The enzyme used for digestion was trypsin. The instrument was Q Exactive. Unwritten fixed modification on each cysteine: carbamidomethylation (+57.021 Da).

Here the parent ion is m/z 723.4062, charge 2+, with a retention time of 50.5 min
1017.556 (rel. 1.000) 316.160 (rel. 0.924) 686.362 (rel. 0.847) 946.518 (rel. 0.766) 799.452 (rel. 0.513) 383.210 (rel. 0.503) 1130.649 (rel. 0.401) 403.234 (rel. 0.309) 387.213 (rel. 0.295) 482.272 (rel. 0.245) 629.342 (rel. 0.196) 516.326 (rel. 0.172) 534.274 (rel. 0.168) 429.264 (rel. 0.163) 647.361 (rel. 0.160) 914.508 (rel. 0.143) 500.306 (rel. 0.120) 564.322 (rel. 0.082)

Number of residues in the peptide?
It has 13 residues.

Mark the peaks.
1017.556 is y9, 686.362 is y6, 946.518 is y8, 799.452 is y7, 383.210 is y3, 1130.649 is y10, 403.234 is internal GFVV, 482.272 is y4, 629.342 is y5, 647.361 is b6

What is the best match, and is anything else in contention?
  LAMLAFLGFVVQH (near certain)